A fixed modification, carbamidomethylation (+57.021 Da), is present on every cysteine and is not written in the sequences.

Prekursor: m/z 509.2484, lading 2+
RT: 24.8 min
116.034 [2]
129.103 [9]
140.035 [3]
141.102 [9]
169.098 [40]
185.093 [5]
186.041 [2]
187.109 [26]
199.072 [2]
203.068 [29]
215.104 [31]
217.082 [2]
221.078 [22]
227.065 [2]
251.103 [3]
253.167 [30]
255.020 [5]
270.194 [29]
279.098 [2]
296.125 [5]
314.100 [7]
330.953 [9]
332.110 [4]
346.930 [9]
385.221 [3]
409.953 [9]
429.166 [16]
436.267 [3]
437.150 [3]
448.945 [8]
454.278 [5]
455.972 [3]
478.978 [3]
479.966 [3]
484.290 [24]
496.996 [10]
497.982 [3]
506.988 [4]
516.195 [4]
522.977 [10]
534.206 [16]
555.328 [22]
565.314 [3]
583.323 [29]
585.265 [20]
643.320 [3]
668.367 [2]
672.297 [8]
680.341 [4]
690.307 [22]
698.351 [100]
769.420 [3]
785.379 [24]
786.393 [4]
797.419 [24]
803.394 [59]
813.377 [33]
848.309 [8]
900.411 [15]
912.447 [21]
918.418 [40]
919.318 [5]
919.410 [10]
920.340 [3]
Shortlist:
1. VDIRPSEDS (0.99)
PTMs: none
Theoretical neutral mass: 1016.4775 Da
Precursor mass error: +4.7 ppm
Bond coverage: 7 of 8
Taxon: Homo sapiens
Neutral mass: 1016.482 Da
Assignments:
ion	m/z
int. PS	185.093
a2	187.109
int. SE-18	199.072
y2-18	203.068
b2	215.104
int. SE	217.082
y2	221.078
int. IR	270.194
y3-18	332.110
int. DIR	385.221
int. PSED	429.166
y4	437.150
int. IRPS	454.278
b4	484.290
y5-18	516.195
y5	534.206
y6-18	672.297
y6	690.307
a7	769.420
y7-18	785.379
b7	797.419
y7	803.394
y8-18	900.411
b8	912.447
y8	918.418

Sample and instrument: The sample analysed here came from Homo sapiens. The method of fragmentation was HCD.